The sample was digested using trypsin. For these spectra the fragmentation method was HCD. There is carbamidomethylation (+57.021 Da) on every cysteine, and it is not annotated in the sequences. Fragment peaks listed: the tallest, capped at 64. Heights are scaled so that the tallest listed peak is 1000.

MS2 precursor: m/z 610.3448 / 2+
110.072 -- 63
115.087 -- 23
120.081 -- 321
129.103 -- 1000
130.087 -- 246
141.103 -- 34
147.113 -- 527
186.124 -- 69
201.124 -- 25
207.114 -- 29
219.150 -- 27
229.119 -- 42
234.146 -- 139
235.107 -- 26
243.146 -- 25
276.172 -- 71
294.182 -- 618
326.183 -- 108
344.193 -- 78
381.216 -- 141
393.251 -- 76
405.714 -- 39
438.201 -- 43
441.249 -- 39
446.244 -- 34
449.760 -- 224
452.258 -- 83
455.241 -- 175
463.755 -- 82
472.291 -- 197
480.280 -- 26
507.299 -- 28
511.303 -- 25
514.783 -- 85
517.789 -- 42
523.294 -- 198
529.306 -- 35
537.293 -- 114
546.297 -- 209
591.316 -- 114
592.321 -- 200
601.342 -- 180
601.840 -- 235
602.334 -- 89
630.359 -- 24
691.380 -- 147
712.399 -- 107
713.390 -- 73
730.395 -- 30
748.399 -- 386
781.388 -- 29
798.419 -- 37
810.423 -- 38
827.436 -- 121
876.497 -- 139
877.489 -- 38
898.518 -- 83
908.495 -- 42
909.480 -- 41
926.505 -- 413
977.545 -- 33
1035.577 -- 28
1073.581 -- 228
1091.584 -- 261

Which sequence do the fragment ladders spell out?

The neutral mass is 1218.675 Da for the 2+ precursor at m/z 610.3448.

The y ladder begins at 19.018 (water plus a proton) and is read from the C-terminus:
y1 147.113: +128.095 = K
y2 294.182: +147.069 = F
y3 393.251: +99.069 = V
y4 507.299: +114.048 = N
y6 691.380: +184.081 = a gap (could be P + S, in either order)
y7 748.399: +57.019 = G
y8 876.497: +128.098 = K
y9 977.545: +101.048 = T
y? 1091.584: +114.039 = maybe N, or G + G
From the end of the y ladder to the whole peptide (MH+): 128.10 = K

b series (read from the N-terminus; start 1.007, a proton):
b2 186.124: +185.117 = a gap (could be G + K, in either order)
b3 243.146: +57.022 = G
b4 344.193: +101.047 = T
b5 472.291: +128.098 = K
b6 529.306: +57.015 = G
b8 713.390: +184.084 = a gap (could be P + S, in either order)
b9 827.436: +114.046 = N
b10 926.505: +99.069 = V
b11 1073.581: +147.076 = F
Remainder from the last b ion to MH+ minus water: 128.09 = K

Across the two ladders, b 186.124 to the complement of y 1091.584: 57.02 = G

From these steps alone: KGGTKG[184.084 Da]NVFK.

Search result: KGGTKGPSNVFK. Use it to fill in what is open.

184.084 Da is PS, whose residues add up to 184.085.
The whole peptide comes to 1218.672 Da, against 1218.675 measured.

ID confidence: 99%
Fragment assignments: 120.081 = Imm-F, 129.103 = y1-H2O, 130.087 = y1-NH3, 147.113 = y1, 186.124 = b2, 243.146 = b3, 276.172 = y2-H2O, 294.182 = y2, 326.183 = b4-H2O, 344.193 = b4, 393.251 = y3, 405.714 = b9-NH3(2+), 455.241 = b10-NH3(2+), 463.755 = b10(2+), 472.291 = b5, 507.299 = y4, 511.303 = b6-H2O, 517.789 = y10(2+), 529.306 = b6, 537.293 = b11(2+), 546.297 = y11(2+), 601.342 = precursor-H2O(2+), 601.840 = precursor-NH3(2+), 691.380 = y6, 713.390 = b8, 730.395 = y7-H2O, 748.399 = y7, 810.423 = b9-NH3, 827.436 = b9, 876.497 = y8, 898.518 = a10, 908.495 = b10-H2O, 909.480 = b10-NH3, 926.505 = b10, 977.545 = y9, 1073.581 = b11, 1091.584 = y11